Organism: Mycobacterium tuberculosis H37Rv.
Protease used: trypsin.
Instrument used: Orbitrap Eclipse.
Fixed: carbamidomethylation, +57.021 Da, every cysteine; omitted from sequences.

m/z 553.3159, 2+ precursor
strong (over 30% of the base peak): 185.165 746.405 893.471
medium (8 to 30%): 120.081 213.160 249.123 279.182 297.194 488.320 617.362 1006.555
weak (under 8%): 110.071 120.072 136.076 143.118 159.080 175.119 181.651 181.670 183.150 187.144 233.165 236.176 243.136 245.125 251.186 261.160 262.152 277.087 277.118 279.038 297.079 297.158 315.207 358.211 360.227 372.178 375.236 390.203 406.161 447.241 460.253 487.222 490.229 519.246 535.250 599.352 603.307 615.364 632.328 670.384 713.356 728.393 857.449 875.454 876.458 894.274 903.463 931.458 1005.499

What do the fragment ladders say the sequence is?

The precursor ion at m/z 553.3159 carries charge 2+, so its neutral mass is 1104.617 Da.

y ladder (C-terminus first), start = water + proton (19.018):
y1 175.119: +156.101 = R
y2 262.152: +87.033 = S
y3 375.236: +113.084 = L/I
y4 488.320: +113.084 = L/I
y5 617.362: +129.042 = E
y6 746.405: +129.043 = E
y7 893.471: +147.066 = F
y8 1006.555: +113.084 = L/I
MH+ minus the last y ion: 99.07 = V

b ladder from the N-terminus, baseline proton = 1.007:
b2 213.160: +212.153 = a gap consistent with L/I + V
b3 360.227: +147.067 = F

Matched peptide: VLFEELLSR. Calculated mass: 1104.618 Da. Note that the steps do not separate L from I.

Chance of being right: 0.99
Ion assignments: 175.12 y1, 262.15 y2, 375.24 y3, 488.32 y4, 617.36 y5, 746.41 y6, 893.47 y7, 447.24 y7^2, 1006.56 y8, 213.16 b2, 360.23 b3, 245.13 y2-17, 358.21 y3-17, 599.35 y5-18, 728.39 y6-18, 185.17 a2, 233.17 int. LF-28, 243.14 int. EL, 249.12 int. FE-28, 261.16 int. LF, 277.12 int. FE, 372.18 int. EEL, 390.20 int. LFE, 406.16 int. FEE, 519.25 int. LFEE, 120.08 imm. F